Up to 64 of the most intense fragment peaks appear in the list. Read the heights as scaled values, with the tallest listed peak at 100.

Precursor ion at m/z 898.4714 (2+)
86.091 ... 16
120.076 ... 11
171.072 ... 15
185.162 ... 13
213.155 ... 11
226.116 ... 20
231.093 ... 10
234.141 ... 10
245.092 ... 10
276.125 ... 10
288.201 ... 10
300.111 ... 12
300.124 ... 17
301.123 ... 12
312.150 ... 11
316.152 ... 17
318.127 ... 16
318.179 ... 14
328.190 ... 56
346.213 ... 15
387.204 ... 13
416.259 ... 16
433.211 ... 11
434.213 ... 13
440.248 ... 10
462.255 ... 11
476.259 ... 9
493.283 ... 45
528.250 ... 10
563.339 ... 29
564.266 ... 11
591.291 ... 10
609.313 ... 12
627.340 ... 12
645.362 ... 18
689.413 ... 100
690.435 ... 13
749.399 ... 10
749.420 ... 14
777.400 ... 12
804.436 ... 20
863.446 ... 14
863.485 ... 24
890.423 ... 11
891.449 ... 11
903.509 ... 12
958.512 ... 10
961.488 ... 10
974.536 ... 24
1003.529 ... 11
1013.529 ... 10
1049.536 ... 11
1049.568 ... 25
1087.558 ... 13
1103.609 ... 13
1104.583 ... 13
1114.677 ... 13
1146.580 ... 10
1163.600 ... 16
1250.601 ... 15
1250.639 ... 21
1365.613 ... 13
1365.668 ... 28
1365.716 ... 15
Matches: {"DVLEAVHAVC(cam)GAASQLR": 0.90}
Modifications: carbamidomethylation on C10 | Formula: C75H126N24O25S | Calculated monoisotopic mass: 1794.9047 Da | Error: +13.1 ppm | Explained intensity: 15% | Observed mass: 1794.928 Da | Order not shown by the fragments: D1-L3, E4-V6, H7-A8, V9-G11, A12-S14, L16-R17
Ions assigned:
86.091 ... 16 "none"
120.076 ... 11 "none"
171.072 ... 15 "none"
185.162 ... 13 "none"
213.155 ... 11 "none"
226.116 ... 20 "none"
231.093 ... 10 "none"
234.141 ... 10 "none"
245.092 ... 10 "none"
276.125 ... 10 "none"
288.201 ... 10 "y2+"
300.111 ... 12 "none"
300.124 ... 17 "none"
301.123 ... 12 "none"
312.150 ... 11 "none"
316.152 ... 17 "none"
318.127 ... 16 "none"
318.179 ... 14 "none"
328.190 ... 56 "b3+"
346.213 ... 15 "none"
387.204 ... 13 "none"
416.259 ... 16 "y3+"
433.211 ... 11 "none"
434.213 ... 13 "none"
440.248 ... 10 "none"
462.255 ... 11 "none"
476.259 ... 9 "none"
493.283 ... 45 "none"
528.250 ... 10 "none"
563.339 ... 29 "none"
564.266 ... 11 "none"
591.291 ... 10 "none"
609.313 ... 12 "b6-H2O+"
627.340 ... 12 "b6+"
645.362 ... 18 "y6+"
689.413 ... 100 "none"
690.435 ... 13 "none"
749.399 ... 10 "none"
749.420 ... 14 "none"
777.400 ... 12 "none"
804.436 ... 20 "none"
863.446 ... 14 "none"
863.485 ... 24 "none"
890.423 ... 11 "none"
891.449 ... 11 "none"
903.509 ... 12 "none"
958.512 ... 10 "none"
961.488 ... 10 "y9+"
974.536 ... 24 "none"
1003.529 ... 11 "none"
1013.529 ... 10 "none"
1049.536 ... 11 "none"
1049.568 ... 25 "none"
1087.558 ... 13 "none"
1103.609 ... 13 "none"
1104.583 ... 13 "none"
1114.677 ... 13 "none"
1146.580 ... 10 "none"
1163.600 ... 16 "none"
1250.601 ... 15 "none"
1250.639 ... 21 "y12-H2O+"
1365.613 ... 13 "none"
1365.668 ... 28 "none"
1365.716 ... 15 "none"

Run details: Source species: Homo sapiens. Sample details: strain: 414C2 induced pluripotent stem cell line; material: cells. Proteins were subjected to digestion with trypsin. The data come from TripleTOF 5600.